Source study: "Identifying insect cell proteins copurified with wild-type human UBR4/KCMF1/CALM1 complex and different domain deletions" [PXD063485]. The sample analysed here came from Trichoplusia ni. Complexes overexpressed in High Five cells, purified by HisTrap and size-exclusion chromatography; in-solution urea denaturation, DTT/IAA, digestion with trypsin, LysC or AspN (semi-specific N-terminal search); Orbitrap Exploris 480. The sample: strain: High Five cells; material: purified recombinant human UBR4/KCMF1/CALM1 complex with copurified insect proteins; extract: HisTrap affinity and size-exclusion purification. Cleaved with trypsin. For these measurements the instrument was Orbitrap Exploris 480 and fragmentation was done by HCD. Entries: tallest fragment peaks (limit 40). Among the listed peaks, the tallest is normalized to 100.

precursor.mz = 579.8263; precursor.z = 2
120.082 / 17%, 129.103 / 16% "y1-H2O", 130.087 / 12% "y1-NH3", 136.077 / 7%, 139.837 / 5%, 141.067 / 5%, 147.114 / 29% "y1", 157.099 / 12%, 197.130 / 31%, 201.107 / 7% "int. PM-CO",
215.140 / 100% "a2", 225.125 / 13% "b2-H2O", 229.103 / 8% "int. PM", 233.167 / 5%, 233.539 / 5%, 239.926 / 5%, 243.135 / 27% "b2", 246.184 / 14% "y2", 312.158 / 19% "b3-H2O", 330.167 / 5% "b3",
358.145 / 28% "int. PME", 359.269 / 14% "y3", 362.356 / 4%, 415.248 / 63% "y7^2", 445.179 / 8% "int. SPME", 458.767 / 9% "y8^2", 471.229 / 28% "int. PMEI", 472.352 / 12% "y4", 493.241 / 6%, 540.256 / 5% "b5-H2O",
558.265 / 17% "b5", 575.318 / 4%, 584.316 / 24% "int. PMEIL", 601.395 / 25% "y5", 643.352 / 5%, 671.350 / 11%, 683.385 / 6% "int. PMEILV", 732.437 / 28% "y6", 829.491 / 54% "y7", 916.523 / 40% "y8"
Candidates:
  ELSPMEILVK | confident
Modified residues: none
Share of listed intensity explained: 83%
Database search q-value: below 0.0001
Source protein: PHD finger protein 12 (LOC113503121, A0A7E5WKU5)
Protein's organism: Trichoplusia ni